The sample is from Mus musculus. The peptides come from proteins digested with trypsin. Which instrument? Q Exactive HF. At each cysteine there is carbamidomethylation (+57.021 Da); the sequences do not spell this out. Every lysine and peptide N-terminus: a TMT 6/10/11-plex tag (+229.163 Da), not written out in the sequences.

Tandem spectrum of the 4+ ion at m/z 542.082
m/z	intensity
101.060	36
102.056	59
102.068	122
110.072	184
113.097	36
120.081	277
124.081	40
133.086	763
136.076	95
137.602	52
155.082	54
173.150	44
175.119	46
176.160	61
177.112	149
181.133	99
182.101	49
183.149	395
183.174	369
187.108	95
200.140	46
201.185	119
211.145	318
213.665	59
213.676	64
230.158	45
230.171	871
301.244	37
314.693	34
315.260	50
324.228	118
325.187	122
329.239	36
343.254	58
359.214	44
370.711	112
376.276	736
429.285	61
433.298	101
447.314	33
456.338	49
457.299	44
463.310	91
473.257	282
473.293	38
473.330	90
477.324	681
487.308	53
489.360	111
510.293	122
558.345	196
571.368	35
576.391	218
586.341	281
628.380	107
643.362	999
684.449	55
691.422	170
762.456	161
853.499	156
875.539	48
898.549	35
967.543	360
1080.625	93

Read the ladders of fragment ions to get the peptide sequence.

The neutral mass calculated from the precursor m/z 542.082 and charge 4+ is 2164.299 Da.

y ions read from the C-terminal end; the starting point is water plus a proton (19.018):
y1 376.276: +357.258 = K(+229.16)
y2 477.324: +101.048 = T
y3 576.391: +99.067 = V
y4 691.422: +115.031 = D
y5 762.456: +71.034 = A
y6 875.539: +113.083 = L/I
Mass difference, last y ion to MH+: 1289.77 = an unread stretch

Reading from the N-terminal end, the b series starts at a proton (1.007):
b1 359.214: +358.207 = E with the terminal +229.16
b ion 473.257: +114.043 = tentatively N, or G + G
b ion 586.341: +113.084 = L/I
b ion 643.362: +57.021 = G
b ion 853.499: +210.137 = a gap (could be L/I + P, in either order)
b ion 967.543: +114.044 = N
b ion 1080.625: +113.082 = L/I

Between the cleavages of b 1080.625 and y 875.539, by the precursor mass: 210.15 = a gap (could be L/I + P, in either order)

These singly charged ions give only part of the sequence: E[114.043 Da]LG[210.137 Da]NL[210.15 Da]LADVTK. Read L as L or I.

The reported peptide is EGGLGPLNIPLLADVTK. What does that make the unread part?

GG accounts for the 114.043 gap (calc. 114.043).
PL accounts for the 210.137 gap (calc. 210.137).
PL accounts for the 210.15 gap (calc. 210.137).
Calculated mass 2164.287 Da; observed 2164.299 Da.

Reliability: 99%
Annotation:
ion	m/z
b5	643.362
cleaved tag	230.171
y1	376.276
y2	477.324
internal PL-CO	183.149
b8	967.543
internal PL	211.145
b3	473.257
b4	586.341
y3	576.391
a4	558.345
y4	691.422
y5	762.456
b7	853.499
internal PLN	325.187
internal PLLAD	510.293
internal IPL	324.228
b9	1080.625
E immonium	102.056
internal GP	155.082
y6	875.539
y2-H2O^2	230.158
b1	359.214